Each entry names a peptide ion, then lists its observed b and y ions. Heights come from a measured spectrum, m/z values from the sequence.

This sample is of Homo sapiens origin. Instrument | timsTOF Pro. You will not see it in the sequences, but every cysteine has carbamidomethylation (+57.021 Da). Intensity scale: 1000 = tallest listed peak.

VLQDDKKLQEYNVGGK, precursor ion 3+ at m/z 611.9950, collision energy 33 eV
m/z: 360.224 | I: 1000 (y4+); m/z: 632.356 | I: 688 (y11++); m/z: 637.330 | I: 773 (y6+); m/z: 689.870 | I: 844 (y12++); m/z: 747.383 | I: 943 (y13++); m/z: 766.373 | I: 915 (y7+);
m/z: 811.413 | I: 433 (y14++); m/z: 867.955 | I: 135 (y15++); m/z: 1007.516 | I: 660 (y9+); m/z: 1378.733 | I: 156 (y12+)

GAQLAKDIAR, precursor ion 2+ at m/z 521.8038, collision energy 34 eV
m/z: 257.124 | I: 369 (b3+); m/z: 359.240 | I: 267 (y3+); m/z: 474.267 | I: 147 (y4+); m/z: 602.362 | I: 511 (y5+); m/z: 673.399 | I: 1000 (y6+); m/z: 684.367 | I: 219 (b7+);
m/z: 786.483 | I: 174 (y7+); m/z: 868.489 | I: 27 (b9+); m/z: 914.542 | I: 174 (y8+)

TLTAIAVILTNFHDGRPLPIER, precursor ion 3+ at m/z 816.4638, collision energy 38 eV
m/z: 387.224 | I: 467 (b4+); m/z: 417.246 | I: 551 (y3+); m/z: 469.283 | I: 220 (y8++); m/z: 500.308 | I: 520 (b5+); m/z: 514.298 | I: 110 (y4+); m/z: 526.796 | I: 344 (y9++);
m/z: 571.345 | I: 286 (b6+); m/z: 668.860 | I: 123 (y11++); m/z: 670.413 | I: 344 (b7+); m/z: 725.881 | I: 542 (y12++); m/z: 776.405 | I: 1000 (y13++); m/z: 783.497 | I: 189 (b8+);
m/z: 832.947 | I: 322 (y14++); m/z: 862.478 | I: 216 (b16++); m/z: 889.489 | I: 445 (y15++); m/z: 937.558 | I: 366 (y8+); m/z: 939.023 | I: 216 (y16++); m/z: 974.542 | I: 604 (y17++);
m/z: 1031.084 | I: 507 (y18++); m/z: 1066.602 | I: 234 (y19++); m/z: 1117.126 | I: 229 (y20++); m/z: 1189.644 | I: 502 (y10+)

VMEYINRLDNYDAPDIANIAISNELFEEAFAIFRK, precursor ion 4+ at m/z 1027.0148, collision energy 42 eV
m/z: 360.159 | I: 456 (b3+); m/z: 450.282 | I: 469 (y3+); m/z: 523.222 | I: 408 (b4+); m/z: 624.806 | I: 503 (b10++); m/z: 634.404 | I: 551 (y5+); m/z: 636.306 | I: 524 (b5+);
m/z: 763.851 | I: 435 (b12++); m/z: 781.472 | I: 184 (y6+); m/z: 799.369 | I: 592 (b13++); m/z: 807.420 | I: 742 (y13++); m/z: 852.509 | I: 762 (y7+); m/z: 905.409 | I: 340 (b15++);
m/z: 942.996 | I: 1000 (y16++); m/z: 961.951 | I: 503 (b16++); m/z: 1019.534 | I: 619 (b8+); m/z: 1056.560 | I: 82 (y18++); m/z: 1092.078 | I: 497 (y19++); m/z: 1110.594 | I: 476 (y9+);
m/z: 1206.134 | I: 428 (y21++); m/z: 1597.732 | I: 245 (b13+)

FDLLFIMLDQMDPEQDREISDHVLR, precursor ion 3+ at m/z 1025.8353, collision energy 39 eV
m/z: 376.187 | I: 331 (b3+); m/z: 489.271 | I: 631 (b4+); m/z: 524.330 | I: 506 (y4+); m/z: 562.812 | I: 688 (y9++); m/z: 620.326 | I: 706 (y10++); m/z: 636.339 | I: 375 (b5+);
m/z: 639.357 | I: 550 (y5+); m/z: 749.423 | I: 506 (b6+); m/z: 797.403 | I: 550 (y13++); m/z: 854.916 | I: 494 (y14++); m/z: 880.464 | I: 325 (b7+); m/z: 920.436 | I: 419 (y15++);
m/z: 968.516 | I: 431 (y8+); m/z: 984.466 | I: 506 (y16++); m/z: 993.548 | I: 413 (b8+); m/z: 1041.979 | I: 1000 (y17++); m/z: 1098.521 | I: 500 (y18++); m/z: 1164.041 | I: 587 (y19++);
m/z: 1220.583 | I: 369 (y20++); m/z: 1236.633 | I: 256 (b10+); m/z: 1239.644 | I: 75 (y10+); m/z: 1294.118 | I: 337 (y21++); m/z: 1345.117 | I: 169 (b22++); m/z: 1350.660 | I: 688 (y22++);
m/z: 1464.715 | I: 137 (y24++)

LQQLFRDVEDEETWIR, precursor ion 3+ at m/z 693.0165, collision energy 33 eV
m/z: 242.150 | I: 691 (b2+); m/z: 288.203 | I: 324 (y2+); m/z: 370.208 | I: 330 (b3+); m/z: 393.735 | I: 883 (b6++); m/z: 451.248 | I: 511 (b7++); m/z: 474.282 | I: 346 (y3+);
m/z: 483.293 | I: 330 (b4+); m/z: 575.330 | I: 340 (y4+); m/z: 622.817 | I: 261 (b10++); m/z: 687.338 | I: 495 (b11++); m/z: 704.373 | I: 708 (y5+); m/z: 724.344 | I: 505 (y11++);
m/z: 797.878 | I: 340 (y12++); m/z: 833.415 | I: 106 (y6+); m/z: 854.420 | I: 915 (y13++); m/z: 901.489 | I: 229 (b7+); m/z: 918.450 | I: 1000 (y14++); m/z: 948.442 | I: 505 (y7+);
m/z: 982.479 | I: 484 (y15++); m/z: 1000.557 | I: 309 (b8+); m/z: 1077.485 | I: 298 (y8+)

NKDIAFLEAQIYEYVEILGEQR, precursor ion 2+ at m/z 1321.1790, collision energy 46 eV
m/z: 602.326 | I: 500 (y5+); m/z: 931.488 | I: 1000 (b8+); m/z: 1002.525 | I: 297 (b9+); m/z: 1106.584 | I: 469 (y9+); m/z: 1235.627 | I: 500 (y10+); m/z: 1243.668 | I: 828 (b11+)

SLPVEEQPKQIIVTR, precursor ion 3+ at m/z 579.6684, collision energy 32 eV
m/z: 298.176 | I: 132 (b3+); m/z: 375.235 | I: 621 (y3+); m/z: 477.808 | I: 553 (y8++); m/z: 488.319 | I: 274 (y4+); m/z: 601.403 | I: 237 (y5+); m/z: 670.880 | I: 1000 (y11++);
m/z: 720.414 | I: 658 (y12++); m/z: 729.462 | I: 474 (y6+); m/z: 768.941 | I: 584 (y13++); m/z: 857.557 | I: 116 (y7+); m/z: 954.609 | I: 200 (y8+); m/z: 1008.536 | I: 137 (b9+);
m/z: 1082.668 | I: 300 (y9+); m/z: 1211.711 | I: 274 (y10+)